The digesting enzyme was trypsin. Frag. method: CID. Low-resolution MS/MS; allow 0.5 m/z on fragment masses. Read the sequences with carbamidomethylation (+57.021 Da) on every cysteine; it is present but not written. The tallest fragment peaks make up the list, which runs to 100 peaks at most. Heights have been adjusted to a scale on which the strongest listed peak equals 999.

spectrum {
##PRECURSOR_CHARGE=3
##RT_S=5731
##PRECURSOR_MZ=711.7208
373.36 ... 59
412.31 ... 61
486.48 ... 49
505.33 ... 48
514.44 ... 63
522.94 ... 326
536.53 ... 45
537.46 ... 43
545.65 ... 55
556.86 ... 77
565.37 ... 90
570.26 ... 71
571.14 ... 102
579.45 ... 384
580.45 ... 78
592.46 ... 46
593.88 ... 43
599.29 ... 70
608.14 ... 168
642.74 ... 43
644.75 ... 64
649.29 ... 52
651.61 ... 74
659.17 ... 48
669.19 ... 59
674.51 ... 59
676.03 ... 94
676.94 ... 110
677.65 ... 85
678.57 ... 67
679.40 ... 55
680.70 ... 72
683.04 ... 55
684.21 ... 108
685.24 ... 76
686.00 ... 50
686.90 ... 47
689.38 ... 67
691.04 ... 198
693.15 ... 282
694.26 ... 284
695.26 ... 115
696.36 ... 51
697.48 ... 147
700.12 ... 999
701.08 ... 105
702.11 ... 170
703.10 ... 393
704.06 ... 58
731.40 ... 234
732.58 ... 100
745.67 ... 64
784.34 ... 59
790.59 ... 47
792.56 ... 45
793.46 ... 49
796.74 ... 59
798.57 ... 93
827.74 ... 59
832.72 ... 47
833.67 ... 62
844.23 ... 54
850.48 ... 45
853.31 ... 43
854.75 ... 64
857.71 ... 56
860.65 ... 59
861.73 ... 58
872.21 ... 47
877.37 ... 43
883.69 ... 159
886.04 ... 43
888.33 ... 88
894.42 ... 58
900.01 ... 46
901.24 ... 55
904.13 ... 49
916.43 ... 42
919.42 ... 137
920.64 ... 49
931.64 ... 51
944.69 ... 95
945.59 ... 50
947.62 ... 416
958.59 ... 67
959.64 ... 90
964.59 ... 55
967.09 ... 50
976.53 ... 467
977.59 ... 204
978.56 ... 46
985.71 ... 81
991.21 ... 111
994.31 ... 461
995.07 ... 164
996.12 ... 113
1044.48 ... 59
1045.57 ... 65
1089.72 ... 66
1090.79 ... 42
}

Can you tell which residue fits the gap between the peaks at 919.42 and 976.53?
The residue matching the gap of 57.11 is glycine (G), residue mass 57.02.

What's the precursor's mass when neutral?
Applying (m/z − 1.00728) × 3 yields 2132.141 Da.

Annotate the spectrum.
731.40 [y6], 919.42 [y8 +ST], 976.53 [y9 +G], 1089.72 [y10 +I], 412.31 [b4], 916.43 [b8], 1044.48 [b9 +Q], 522.94 [b9²⁺], 579.45 [b10²⁺ +I], 608.14 [b11²⁺ +G], 702.11 [b13²⁺ +ST], 944.69 [b17²⁺], 994.31 [b18²⁺ +V], 888.33 [b16²⁺ or a8], 732.58 [y6 13C], 977.59 [y9 13C], 1090.79 [y10 13C]

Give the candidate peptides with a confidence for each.
RGVVFDNQQIGSTPQFLVK, probability 99%

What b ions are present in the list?
b4, b8, b9, b10, b11, b13, b17 and b18.

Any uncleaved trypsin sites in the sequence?
After R1; 1 in total.

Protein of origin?
Uncharacterized protein (CGI_10017178, K1QFW9), residues 760 to 778 (other genes whose proteins hold it: 3).